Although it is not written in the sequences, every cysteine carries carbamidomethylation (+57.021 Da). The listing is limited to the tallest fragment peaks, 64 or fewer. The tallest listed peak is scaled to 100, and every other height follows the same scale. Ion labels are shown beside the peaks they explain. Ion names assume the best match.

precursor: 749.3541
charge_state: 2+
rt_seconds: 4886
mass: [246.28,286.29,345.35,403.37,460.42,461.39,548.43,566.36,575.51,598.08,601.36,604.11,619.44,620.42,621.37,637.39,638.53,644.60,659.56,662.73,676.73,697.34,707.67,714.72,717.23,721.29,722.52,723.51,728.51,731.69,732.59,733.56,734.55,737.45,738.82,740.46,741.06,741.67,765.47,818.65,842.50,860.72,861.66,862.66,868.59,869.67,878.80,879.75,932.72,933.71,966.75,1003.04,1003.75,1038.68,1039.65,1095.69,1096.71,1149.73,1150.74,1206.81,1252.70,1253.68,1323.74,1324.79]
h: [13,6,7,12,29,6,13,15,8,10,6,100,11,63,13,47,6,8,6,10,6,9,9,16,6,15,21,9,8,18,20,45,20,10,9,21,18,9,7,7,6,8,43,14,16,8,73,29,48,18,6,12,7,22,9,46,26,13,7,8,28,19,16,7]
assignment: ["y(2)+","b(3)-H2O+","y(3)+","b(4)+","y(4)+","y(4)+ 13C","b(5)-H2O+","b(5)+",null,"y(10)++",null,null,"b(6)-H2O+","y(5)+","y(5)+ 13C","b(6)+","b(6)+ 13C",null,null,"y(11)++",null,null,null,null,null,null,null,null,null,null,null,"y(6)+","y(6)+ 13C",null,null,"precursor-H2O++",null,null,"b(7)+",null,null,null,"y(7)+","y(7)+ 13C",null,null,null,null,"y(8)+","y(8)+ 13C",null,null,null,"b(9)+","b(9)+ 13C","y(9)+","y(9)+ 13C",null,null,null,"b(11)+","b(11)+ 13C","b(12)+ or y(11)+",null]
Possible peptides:
* SSEVYAQLCN(deam)VAR	98%
Mods: deamidation on N10; Chemical formula: C62H100N18O23S; Calculated mass: 1496.6929 Da; Precursor error: +0.5 ppm; Matched intensity: 55%; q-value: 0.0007; Protein: Latent-transforming growth factor beta-binding protein 2 (LTBP2, Q14767); Protein positions: 1628-1640; Measured neutral mass: 1496.694 Da; Order taken from the database: A12-R13

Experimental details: The sample was prepared from Homo sapiens. Sample details: material: carotid atherosclerotic plaque tissue; clinical group: carotid atherosclerosis; method: SDS-PAGE in-gel tryptic digest, label-free LC-MS/MS; fraction: gel band 1. Digestion enzyme: trypsin. For these spectra the fragmentation method was CID. Fragment tolerance: 0.5 m/z.